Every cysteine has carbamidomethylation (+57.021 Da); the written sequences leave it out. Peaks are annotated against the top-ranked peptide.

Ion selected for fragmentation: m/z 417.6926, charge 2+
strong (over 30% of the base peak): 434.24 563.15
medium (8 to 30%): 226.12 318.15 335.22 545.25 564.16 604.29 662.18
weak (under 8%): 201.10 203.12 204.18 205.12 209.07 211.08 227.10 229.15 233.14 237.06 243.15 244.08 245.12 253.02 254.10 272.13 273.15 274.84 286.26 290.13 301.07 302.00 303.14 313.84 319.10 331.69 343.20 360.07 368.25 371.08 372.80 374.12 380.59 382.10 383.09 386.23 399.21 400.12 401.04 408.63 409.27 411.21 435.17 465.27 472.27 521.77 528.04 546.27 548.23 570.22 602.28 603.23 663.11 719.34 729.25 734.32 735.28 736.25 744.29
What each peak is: 335.22 (y2+ +CR); 434.24 (y3+ +V); 563.15 (y4+ +E); 662.18 (y5+ +V); 719.34 (y6+ +G); 272.13 (b3+ +DGV); 401.04 (b4+ +E); 318.15 (y2-NH3+); 545.25 (y4-H2O+); 254.10 (b3-H2O+); 244.08 (a3+); 435.17 (y3+ 13C); 564.16 (y4+ 13C); 663.11 (y5+ 13C)
Match: DGVEVCR
Reliability: firm, 99%
Alternatives: none
Modified residues: only the fixed ones | Chemical formula: C32H55N11O13S | Calculated mass: 833.3702 Da | Backbone bonds with an ion: 5 of 6 | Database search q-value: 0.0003 | From protein: Transcriptional regulatory protein WalR (walR, P37478) | Location: 60-66 | Species: Bacillus subtilis | Neutral mass: 833.371 Da | Stretches of unproven order: C6-R7

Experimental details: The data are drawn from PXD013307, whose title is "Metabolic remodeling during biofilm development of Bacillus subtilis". Taxonomy: Bacillus subtilis subsp. subtilis NCIB 3610 = ATCC 6051 = DSM 10. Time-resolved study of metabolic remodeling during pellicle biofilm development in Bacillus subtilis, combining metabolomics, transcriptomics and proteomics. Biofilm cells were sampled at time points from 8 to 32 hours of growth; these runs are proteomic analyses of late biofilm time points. The sample was digested using trypsin. Frag. method: HCD. MS2 resolution: low (0.5 m/z tolerance).